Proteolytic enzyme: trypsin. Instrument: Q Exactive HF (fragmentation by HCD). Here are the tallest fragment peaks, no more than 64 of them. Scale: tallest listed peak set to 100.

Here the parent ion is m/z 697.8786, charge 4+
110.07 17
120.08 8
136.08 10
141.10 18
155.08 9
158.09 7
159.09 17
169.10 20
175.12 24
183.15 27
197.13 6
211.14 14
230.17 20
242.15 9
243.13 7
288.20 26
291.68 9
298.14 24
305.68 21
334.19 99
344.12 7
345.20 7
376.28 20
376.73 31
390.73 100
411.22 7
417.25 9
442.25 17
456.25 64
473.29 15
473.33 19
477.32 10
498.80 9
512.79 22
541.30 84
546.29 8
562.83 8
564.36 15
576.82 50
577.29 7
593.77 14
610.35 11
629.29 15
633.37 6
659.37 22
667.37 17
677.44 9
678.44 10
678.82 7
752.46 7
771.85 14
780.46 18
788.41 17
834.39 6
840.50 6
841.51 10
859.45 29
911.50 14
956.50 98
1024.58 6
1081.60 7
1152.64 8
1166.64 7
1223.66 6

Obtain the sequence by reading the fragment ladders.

The precursor's neutral mass is 2787.485 Da, given m/z 697.8786 and charge 4+.

y series, read from the C-terminus, starting from water plus a proton (19.018):
y1 175.12: +156.10 = R
y2 288.20: +113.08 = L/I
y3 417.25: +129.05 = E
y4 546.29: +129.04 = E
y5 659.37: +113.08 = L/I
y6 788.41: +129.04 = E
y7 859.45: +71.04 = A
y8 956.50: +97.05 = P
y10 1166.64: +210.14 = a gap, perhaps L/I + P
y11 1223.66: +57.02 = G
Gap from the last y ion to MH+: 1564.83 = a stretch that the mass alone does not identify

b series, N-terminal residue first, counted from a proton (1.007):
b? 473.29: +472.28 = a gap, perhaps G + W, or R + S, after taking off the terminal +229.16
b? 610.35: +137.06 = H
b? 667.37: +57.02 = G
b? 780.46: +113.09 = L/I
b? 911.50: +131.04 = M
b? 1024.58: +113.08 = L/I
b? 1081.60: +57.02 = G
b? 1152.64: +71.04 = A

The complement of y 1223.66 lies 413.20 from b 1152.64: a stretch that the mass alone does not identify

From these steps alone: (472.28 Da)HGLMLGA(413.20 Da)G(210.14 Da)PAELEELR. L is written for L/I.

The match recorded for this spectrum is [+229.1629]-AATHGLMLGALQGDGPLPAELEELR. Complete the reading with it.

[+229.1629]-AAT weighs 472.285, for the gap of 472.28.
LQGD weighs 413.191, for the gap of 413.20.
PL weighs 210.137, for the gap of 210.14.
Whole peptide: calculated 2787.479 Da, measured 2787.485.

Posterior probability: 99%
Peak identities: 110.07 H immonium; 141.10 int. PA-28; 155.08 int. GP; 158.09 y1-17; 169.10 int. PA; 175.12 y1; 183.15 int. PL-28; 211.14 int. PL; 230.17 tag ion; 242.15 int. LQ; 243.13 int. EL; 288.20 y2; 298.14 int. PAE; 305.68 b4(2+); 334.19 b5(2+); 390.73 b6(2+); 411.22 int. LPAE; 417.25 y3; 456.25 b7(2+); 473.29 b3; 512.79 b8(2+); 541.30 b9(2+); 546.29 y4; 576.82 b10(2+); 610.35 b4; 633.37 b11(2+); 659.37 y5; 667.37 b5; 752.46 a6; 780.46 b6; 788.41 y6; 859.45 y7; 911.50 b7; 956.50 y8; 1024.58 b8; 1081.60 b9; 1152.64 b10; 1166.64 y10; 1223.66 y11